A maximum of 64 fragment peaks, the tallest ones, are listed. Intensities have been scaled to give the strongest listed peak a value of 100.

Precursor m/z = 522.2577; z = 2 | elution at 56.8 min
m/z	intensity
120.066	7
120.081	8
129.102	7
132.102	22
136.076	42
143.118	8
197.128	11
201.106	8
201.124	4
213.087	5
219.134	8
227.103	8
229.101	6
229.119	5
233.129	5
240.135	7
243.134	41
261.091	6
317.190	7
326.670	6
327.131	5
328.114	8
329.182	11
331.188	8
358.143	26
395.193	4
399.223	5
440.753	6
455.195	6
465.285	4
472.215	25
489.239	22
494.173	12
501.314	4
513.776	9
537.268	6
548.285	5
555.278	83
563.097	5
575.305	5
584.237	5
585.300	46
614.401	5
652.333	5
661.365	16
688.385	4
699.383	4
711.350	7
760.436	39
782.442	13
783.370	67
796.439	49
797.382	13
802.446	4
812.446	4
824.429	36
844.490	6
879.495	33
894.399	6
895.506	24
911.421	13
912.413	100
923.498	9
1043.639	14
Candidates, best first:
- KEAPEPMEL [99%]
Chemical formula: C45H74N10O16S
Monoisotopic mass: 1042.5005 Da
Error: +0.3 ppm
Share of listed intensity explained: 42%
Protein match: Signal transducer and activator of transcription 1-alpha/beta (STAT1, P42224)
Position in protein: 685-693
Taxon: Homo sapiens
Measured neutral mass: 1042.501 Da
Assignments:
132.10,y1
240.14,b2-H2O
243.13,y2-H2O
326.67,b6 2+
329.18,b3
358.14,EPM internal
395.19,APEP internal
455.20,PEPM internal
489.24,y4
537.27,b5-H2O
555.28,b5
584.24,PEPME internal
652.33,b6
783.37,b7
894.40,b8-H2O
912.41,b8

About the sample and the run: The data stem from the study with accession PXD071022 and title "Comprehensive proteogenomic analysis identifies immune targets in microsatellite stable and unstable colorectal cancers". Material from Homo sapiens was analysed. The sample: material: primary tumor tissue (colon); clinical group: colorectal adenocarcinoma; extract: HLA class I peptides (W6/32 immunoprecipitation). The peptides under study were measured in the absence of a protease digestion step. The experiment used Orbitrap Ascend as its mass spectrometer.